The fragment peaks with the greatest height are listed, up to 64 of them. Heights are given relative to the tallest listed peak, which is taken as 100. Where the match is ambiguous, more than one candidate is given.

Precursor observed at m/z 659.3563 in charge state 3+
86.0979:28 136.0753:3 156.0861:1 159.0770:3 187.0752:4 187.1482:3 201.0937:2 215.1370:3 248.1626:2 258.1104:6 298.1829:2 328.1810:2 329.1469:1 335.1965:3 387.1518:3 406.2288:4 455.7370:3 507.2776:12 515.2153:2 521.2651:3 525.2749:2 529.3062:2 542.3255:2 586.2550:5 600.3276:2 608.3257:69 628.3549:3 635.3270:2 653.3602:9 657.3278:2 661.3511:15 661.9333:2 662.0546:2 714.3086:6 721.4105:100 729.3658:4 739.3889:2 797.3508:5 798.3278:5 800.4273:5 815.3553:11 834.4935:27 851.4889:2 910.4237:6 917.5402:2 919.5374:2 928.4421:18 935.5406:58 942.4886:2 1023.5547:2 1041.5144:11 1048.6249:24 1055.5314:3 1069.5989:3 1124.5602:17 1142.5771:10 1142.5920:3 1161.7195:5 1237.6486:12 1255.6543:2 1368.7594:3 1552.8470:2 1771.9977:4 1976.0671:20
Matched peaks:
721.4105: y7
608.3257: y6
935.5406: y9
86.0979: immonium L/I
834.4935: y8
1048.6249: y10
1976.0671: precursor
928.4421: b9
1124.5602: b11-18
1237.6486: b12-18
507.2776: y5
1041.5144: b10
815.3553: b8
1142.5771: b11
653.3602: precursor-18^3+
910.4237: b9-18
714.3086: b7
258.1104: b3
586.2550: b6
1161.7195: y11
797.3508: b8-18
798.3278: b8-17
1771.9977: y17-18
406.2288: y4
1368.7594: b13
335.1965: y3
387.1518: b4
159.0770: a2
1255.6543: b12
515.2153: b5
917.5402: y9-18
1552.8470: b15-18
248.1626: y2
329.1469: internal AEQ
Candidate sequences:
  DAAEQAQTLLTILTTASTK: very high, 99%
Chemical formula: C84H146N22O32; Monoisotopic mass: 1975.0474 Da; Matched intensity: 85%; Backbone bonds with an ion: 15 of 18; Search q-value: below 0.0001; Observed mass: 1975.047 Da

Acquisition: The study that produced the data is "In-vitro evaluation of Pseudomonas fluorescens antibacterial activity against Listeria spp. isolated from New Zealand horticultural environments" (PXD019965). The sample analysed here came from Pseudomonas fluorescens. Sample conditions: material: cells; medium: BHI broth; time: 24 h growth; extract: whole-cell lysate, tryptic digest. Protein cleavage by trypsin. Run on TripleTOF 6600.